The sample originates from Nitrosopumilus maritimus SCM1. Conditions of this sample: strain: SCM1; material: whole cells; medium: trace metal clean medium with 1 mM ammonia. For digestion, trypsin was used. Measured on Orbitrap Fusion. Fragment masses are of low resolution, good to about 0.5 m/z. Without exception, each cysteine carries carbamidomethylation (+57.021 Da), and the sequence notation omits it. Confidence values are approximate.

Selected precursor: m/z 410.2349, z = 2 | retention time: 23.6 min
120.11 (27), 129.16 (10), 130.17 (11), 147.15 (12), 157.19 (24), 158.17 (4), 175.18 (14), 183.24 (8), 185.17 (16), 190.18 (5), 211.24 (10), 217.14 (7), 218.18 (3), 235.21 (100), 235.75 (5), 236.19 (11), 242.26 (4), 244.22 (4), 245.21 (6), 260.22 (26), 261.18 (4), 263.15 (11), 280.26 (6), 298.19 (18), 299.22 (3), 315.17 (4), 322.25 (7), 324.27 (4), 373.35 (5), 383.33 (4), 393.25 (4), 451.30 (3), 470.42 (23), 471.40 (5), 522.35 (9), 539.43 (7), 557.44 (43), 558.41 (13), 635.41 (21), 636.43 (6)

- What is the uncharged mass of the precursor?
  The neutral mass is 818.455 Da, from (m/z − 1.00728) × 2.

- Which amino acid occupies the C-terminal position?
  Lysine (K).

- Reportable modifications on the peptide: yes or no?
  No, none to report.

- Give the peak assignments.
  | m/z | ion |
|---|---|
| 147.15 | y1 |
| 260.22 | y2 |
| 373.35 | y3 |
| 470.42 | y4 |
| 235.75 | y4^2+ |
| 557.44 | y5 |
| 263.15 | b2 |
| 129.16 | y1-18 |
| 130.17 | y1-17 |
| 242.26 | y2-18 |
| 539.43 | y5-18 |
| 245.21 | b2-18 |
| 235.21 | a2 |
| 322.25 | a3 |
| 120.11 | Imm-F |
| 471.40 | y4 M+1 |
| 558.41 | y5 M+1 |

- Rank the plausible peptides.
  1) DFSPILK 99%